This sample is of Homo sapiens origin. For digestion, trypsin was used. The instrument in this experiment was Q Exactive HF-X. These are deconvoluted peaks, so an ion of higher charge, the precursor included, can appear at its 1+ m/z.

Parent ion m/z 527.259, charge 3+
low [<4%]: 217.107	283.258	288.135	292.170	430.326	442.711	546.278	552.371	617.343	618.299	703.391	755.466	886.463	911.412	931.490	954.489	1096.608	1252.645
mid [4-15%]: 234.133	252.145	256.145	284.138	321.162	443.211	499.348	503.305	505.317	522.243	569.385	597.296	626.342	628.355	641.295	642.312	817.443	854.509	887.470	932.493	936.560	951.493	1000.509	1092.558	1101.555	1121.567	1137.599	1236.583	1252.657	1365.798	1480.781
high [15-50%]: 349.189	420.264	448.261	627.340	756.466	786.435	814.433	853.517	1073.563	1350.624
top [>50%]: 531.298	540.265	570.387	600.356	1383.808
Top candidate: R[Label:13C(6)]EGVT[Phospho]PWAS[Phospho]FK[Label:2H(4)]K[Label:2H(4)]
Probability: 0.99
PTMs: a heavy SILAC label on R1, phosphorylation on T5, phosphorylation on S9, a SILAC label on K11 and a SILAC label on K12
Calculated monoisotopic mass: 1578.7544 Da
Cleavages seen: 6 of 11
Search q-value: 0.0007
Order not fixed by the main ion series: R1-E2, P6-S9
Peak assignments: 283.258 -> y2, 292.170 -> b2, 349.189 -> b3, 420.264 -> a4, 430.326 -> y3, 448.261 -> b4, 499.348 -> y4-H3PO4, 531.298 -> b5-H3PO4, 570.387 -> y5-H3PO4, 628.355 -> b6-H3PO4, 756.466 -> y6-H3PO4, 814.433 -> b7-H3PO4, 853.517 -> y7-H3PO4, 951.493 -> y7